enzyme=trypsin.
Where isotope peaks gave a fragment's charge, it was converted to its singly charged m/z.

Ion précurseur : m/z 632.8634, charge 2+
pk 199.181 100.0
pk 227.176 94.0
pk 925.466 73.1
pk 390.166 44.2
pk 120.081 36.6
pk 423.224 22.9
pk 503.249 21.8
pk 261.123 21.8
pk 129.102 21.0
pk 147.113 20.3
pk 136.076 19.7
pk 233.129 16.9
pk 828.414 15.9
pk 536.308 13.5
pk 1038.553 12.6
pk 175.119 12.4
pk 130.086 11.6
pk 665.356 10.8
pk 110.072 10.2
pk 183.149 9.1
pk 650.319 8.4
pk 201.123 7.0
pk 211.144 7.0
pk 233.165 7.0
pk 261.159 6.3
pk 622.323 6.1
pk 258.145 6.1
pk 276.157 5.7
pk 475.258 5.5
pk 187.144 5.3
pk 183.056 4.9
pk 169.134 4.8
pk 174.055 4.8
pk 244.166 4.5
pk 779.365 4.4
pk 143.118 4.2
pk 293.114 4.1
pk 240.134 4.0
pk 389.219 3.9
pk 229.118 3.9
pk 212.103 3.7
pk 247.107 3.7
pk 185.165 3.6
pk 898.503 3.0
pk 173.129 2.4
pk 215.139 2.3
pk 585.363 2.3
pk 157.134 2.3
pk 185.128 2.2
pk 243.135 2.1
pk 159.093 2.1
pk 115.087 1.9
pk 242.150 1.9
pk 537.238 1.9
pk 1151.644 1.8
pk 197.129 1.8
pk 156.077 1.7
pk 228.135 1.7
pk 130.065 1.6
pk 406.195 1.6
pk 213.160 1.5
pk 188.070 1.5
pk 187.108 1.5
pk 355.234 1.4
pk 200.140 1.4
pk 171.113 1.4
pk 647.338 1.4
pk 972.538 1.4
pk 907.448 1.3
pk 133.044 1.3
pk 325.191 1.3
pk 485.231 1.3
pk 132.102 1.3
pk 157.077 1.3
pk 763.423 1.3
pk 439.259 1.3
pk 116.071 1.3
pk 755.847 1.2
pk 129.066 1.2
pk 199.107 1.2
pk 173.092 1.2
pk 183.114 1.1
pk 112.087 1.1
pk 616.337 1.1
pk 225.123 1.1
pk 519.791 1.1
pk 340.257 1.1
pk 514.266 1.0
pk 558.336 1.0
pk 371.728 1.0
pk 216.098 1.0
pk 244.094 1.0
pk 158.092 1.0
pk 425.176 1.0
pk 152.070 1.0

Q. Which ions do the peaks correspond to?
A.
- 147.113: y1+ +K
- 276.157: y2+ +E
- 423.224: y3+ +F
- 536.308: y4+ +I
- 665.356: y5+ +E
- 828.414: y6+ +Y
- 925.466: y7+ +P
- 1038.553: y8+ +L
- 1151.644: y9+ +L
- 227.176: b2+ +IL
- 340.257: b3+ +L
- 129.102: y1-H2O+
- 130.086: y1-NH3+
- 258.145: y2-H2O+
- 406.195: y3-NH3+
- 647.338: y5-H2O+
- 199.181: a2+
- 183.149: internal LP-CO
- 211.144: internal LP
- 215.139: internal EI-CO
- 225.123: internal EI-H2O
- 233.129: internal PY-CO
- 233.165: internal IF-CO
- 243.135: internal EI
- 261.123: internal PY
- 261.159: internal IF
- 293.114: internal YE
- 390.166: internal PYE
- 503.249: internal LPYE
- 650.319: internal PYEIF
- 779.365: internal PYEIFE
- 120.081: immonium F
- 136.076: immonium Y

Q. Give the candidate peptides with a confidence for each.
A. ILLPYEIFEK, 0.99

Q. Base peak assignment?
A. m/z 199.181: a2+, the first 2 residues (IL), charge 1+, minus CO.